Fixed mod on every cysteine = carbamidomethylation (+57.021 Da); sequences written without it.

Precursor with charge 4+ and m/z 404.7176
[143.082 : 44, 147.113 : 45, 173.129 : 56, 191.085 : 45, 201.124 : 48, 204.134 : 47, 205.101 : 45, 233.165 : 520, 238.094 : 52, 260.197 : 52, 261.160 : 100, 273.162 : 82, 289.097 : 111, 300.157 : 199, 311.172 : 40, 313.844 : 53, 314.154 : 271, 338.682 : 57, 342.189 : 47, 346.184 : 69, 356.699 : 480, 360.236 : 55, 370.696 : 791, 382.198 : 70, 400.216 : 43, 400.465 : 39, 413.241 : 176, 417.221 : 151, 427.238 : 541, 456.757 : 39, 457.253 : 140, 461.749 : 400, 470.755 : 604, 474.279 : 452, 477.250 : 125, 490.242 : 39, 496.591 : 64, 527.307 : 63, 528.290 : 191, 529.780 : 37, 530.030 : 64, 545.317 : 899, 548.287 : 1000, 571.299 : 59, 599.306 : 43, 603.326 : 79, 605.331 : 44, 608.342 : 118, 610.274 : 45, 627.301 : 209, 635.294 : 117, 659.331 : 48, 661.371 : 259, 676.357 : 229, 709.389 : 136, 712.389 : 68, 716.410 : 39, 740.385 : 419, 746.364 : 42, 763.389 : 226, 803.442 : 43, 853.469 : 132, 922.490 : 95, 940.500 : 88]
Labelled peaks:
147.113	y1 +K
204.134	y2 +G
360.236	y3 +R
474.279	y4 +N
545.317	y5 +A
273.162	y5^2
676.357	y6 +M
338.682	y6^2
763.389	y7 +S
382.198	y7^2
205.101	b3^2 +HDR
627.301	b5 +AF
314.154	b5^2
740.385	b6 +L
370.696	b6^2
853.469	b7 +L
427.238	b7^2
940.500	b8 +S
470.755	b8^2
457.253	y4-NH3
528.290	y5-NH3
659.331	y6-NH3
746.364	y7-NH3
610.274	b5-NH3
922.490	b8-H2O
461.749	b8-H2O^2
599.306	a5
712.389	a6
400.216	p-H2O^4
400.465	p-NH3^4
173.129	internal LS-CO
201.124	internal LS
233.165	internal FL-CO
261.160	internal FL
342.189	internal ANR
490.242	internal DRAF
Suggested sequence: HDRAFLLSMANRGK
Reliability: almost certain, 99%
Alternative assignments: none close
Modifications: none
Chemical formula: C69H114N24O19S
Monoisotopic mass: 1614.8413 Da
Precursor error: +0.0 ppm
Matched intensity: 66%
Bond coverage: 10 of 13
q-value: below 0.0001
Observed mass: 1614.841 Da
Residues the ladder does not order: H1-R3, A4-F5

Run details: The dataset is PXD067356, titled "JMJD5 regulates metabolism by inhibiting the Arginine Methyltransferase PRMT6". Species listed for the study: Homo sapiens and Mus musculus. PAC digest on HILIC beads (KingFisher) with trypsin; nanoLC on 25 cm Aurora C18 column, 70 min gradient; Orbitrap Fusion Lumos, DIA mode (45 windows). Sample conditions: genotype: JMJD5 wild type. Proteins were proteolysed with trypsin. Spectra were recorded on Orbitrap Fusion Lumos using HCD fragmentation.